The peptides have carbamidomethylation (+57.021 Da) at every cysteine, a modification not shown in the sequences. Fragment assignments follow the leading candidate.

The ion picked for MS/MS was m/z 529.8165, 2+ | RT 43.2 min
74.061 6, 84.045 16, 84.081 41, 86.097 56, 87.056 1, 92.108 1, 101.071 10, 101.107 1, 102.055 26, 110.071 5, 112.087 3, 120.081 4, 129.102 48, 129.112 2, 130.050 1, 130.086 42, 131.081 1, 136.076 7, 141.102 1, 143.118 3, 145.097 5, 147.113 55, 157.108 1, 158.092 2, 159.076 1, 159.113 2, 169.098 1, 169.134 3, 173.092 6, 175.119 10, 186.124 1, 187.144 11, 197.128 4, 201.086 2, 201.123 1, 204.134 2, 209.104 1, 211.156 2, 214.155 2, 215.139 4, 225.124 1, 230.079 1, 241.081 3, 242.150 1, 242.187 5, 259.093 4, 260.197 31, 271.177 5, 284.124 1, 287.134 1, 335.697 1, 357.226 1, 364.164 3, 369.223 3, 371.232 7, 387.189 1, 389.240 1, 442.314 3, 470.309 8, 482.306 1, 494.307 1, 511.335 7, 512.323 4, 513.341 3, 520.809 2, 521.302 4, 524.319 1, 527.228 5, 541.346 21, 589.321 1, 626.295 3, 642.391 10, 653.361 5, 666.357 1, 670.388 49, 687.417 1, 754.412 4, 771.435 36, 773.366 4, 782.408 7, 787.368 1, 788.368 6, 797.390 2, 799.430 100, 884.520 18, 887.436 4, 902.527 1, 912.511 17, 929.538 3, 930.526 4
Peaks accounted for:
- 799.430: b7
- 86.097: immonium L/I
- 147.113: y1
- 670.388: b6
- 129.102: y1-H2O
- 130.086: y1-NH3
- 84.081: immonium K-NH3
- 771.435: a7
- 260.197: y2
- 102.055: immonium E
- 541.346: b5
- 884.520: a8
- 912.511: b8
- 84.045: immonium E-H2O
- 187.144: TL-CO internal
- 642.391: a6
- 470.309: b4
- 782.408: b7-NH3
- 371.232: y3-H2O
- 74.061: immonium T
- 173.092: AE-CO internal
- 271.177: b5 2+
- 653.361: b6-NH3
- 242.187: y2-H2O
- 215.139: TL internal
- 197.128: TL-H2O internal
- 521.302: p-NH3 2+
- 259.093: EE internal
- 241.081: EE-H2O internal
- 442.314: a4
- 112.087: immonium R-NH3
- 520.809: p-H2O 2+
- 201.086: AE internal
- 129.112: a1
- 524.319: b5-NH3
- 389.240: y3
- 589.321: y5
- 101.107: immonium K
- 201.123: VT internal
- 902.527: y8
- 335.697: b6 2+
- 357.226: b3
Assignment: RVTLAEELK
Match confidence: 0.99
Modified residues: none | Molecular formula: C46H83N13O15 | Monoisotopic mass: 1057.6132 Da | Share of listed intensity explained: 83% | Bond coverage: 7 of 8 | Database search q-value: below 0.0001 | Species: Mytilus edulis | Precursor neutral mass: 1057.618 Da

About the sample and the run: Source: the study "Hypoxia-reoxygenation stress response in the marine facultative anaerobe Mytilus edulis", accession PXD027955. The sample was sourced from Mytilus edulis. Recorded for this sample: material: digestive gland mitochondria; extract: phosphoprotein enrichment; treatment: hypoxia-reoxygenation (10 min anoxia, 15 min reoxygenation). Digestion was done with trypsin. Acquisition instrument: Q Exactive.